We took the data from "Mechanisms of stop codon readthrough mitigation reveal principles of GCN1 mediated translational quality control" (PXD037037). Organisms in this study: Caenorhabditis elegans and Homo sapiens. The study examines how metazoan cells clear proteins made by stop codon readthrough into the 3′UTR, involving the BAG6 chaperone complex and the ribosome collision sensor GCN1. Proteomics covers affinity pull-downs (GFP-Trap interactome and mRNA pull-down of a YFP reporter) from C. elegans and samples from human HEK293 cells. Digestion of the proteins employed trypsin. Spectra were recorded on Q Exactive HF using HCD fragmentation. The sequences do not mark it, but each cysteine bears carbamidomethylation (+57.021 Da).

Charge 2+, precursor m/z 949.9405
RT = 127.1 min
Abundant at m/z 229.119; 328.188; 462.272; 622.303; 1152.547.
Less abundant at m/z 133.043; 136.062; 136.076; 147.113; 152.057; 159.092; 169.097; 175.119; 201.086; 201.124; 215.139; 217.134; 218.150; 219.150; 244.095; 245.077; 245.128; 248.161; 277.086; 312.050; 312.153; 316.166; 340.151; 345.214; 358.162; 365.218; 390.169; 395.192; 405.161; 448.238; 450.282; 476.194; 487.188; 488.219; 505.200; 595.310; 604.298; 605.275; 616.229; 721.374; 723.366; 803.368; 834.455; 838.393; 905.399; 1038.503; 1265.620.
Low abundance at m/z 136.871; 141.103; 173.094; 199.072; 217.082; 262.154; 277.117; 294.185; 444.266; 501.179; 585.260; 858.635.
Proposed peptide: EDLM(ox)EINSLDGAFAETK - 99%
PTMs: oxidation on M4; Bonds covered: 12 of 16; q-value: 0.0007; From protein: Mitochondrial proton/calcium exchanger protein (letm-1, Q9XVM0); Position in protein: 537-553; Taxon: Caenorhabditis elegans
Explained peaks: 147.113 [y1], 217.082 [a2], 244.095 [int(DGA)], 245.077 [b2], 248.161 [y2], 340.151 [b3-H2O], 358.162 [b3], 390.169 [int(LM(ox)E)], 448.238 [y4], 487.188 [b4-H2O], 505.200 [b4], 595.310 [y5], 616.229 [b5-H2O], 723.366 [y7], 838.393 [y8], 1038.503 [y10], 1152.547 [y11], 1265.620 [y12]